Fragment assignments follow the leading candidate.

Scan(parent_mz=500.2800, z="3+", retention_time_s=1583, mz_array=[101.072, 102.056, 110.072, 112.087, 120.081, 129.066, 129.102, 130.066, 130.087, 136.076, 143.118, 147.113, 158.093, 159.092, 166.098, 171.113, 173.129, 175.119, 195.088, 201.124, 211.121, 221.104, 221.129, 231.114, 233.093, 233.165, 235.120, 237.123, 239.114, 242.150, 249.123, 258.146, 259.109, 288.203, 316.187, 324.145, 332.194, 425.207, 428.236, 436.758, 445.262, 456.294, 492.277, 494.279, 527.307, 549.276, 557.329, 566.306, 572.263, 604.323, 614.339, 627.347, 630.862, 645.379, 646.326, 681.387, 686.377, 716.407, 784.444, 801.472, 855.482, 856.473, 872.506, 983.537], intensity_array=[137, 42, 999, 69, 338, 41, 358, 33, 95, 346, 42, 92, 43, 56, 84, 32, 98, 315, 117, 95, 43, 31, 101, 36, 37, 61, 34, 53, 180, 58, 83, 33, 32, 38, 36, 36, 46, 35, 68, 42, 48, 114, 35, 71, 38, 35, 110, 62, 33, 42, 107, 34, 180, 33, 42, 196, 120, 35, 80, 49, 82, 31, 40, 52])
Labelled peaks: y1+ +R at 175.119, y4+ +GGR at 445.262, y6++ +SV at 316.187, y8+ +GL at 801.472, y9+ +A at 872.506, y9++ at 436.758, y11++ +LQ at 557.329, y12++ +F at 630.862, y13++ +T at 681.387, b2+ +HT at 239.114, y1-NH3+ at 158.093, y4-NH3+ at 428.236, y5-NH3+ at 527.307, y6-NH3+ at 614.339, y8-NH3+ at 784.444, y9-NH3+ at 855.482, y10-NH3+ at 983.537, y10-NH3++ at 492.277, b2-H2O+ at 221.104, a2+ at 211.121, p-H2O+++ at 494.279, internal AG at 129.066, internal GL-CO at 143.118, internal GL at 171.113, internal LS-CO at 173.129, internal LS at 201.124, internal TF-CO at 221.129, internal TF-H2O at 231.114, internal LQ at 242.150, internal TF at 249.123, internal GLS at 258.146, Imm-Q at 101.072, Imm-H at 110.072, Imm-R-NH3 at 112.087, Imm-F at 120.081
Match: HTFLQAGLSVGGRR (prob. 0.99)
Mods: none; Calculated monoisotopic mass: 1497.8164 Da; Intensity explained: 65%; Protein match: Profilin-3 (PFN3, P60673); Species: Homo sapiens; Neutral mass: 1497.818 Da; Order taken from the database: L4-Q5, G7-L8, S9-V10, G11-R13

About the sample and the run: Organism: Homo sapiens. Sample conditions: material: ejaculated spermatozoa. The digestion used trypsin. Peptides were fragmented with HCD.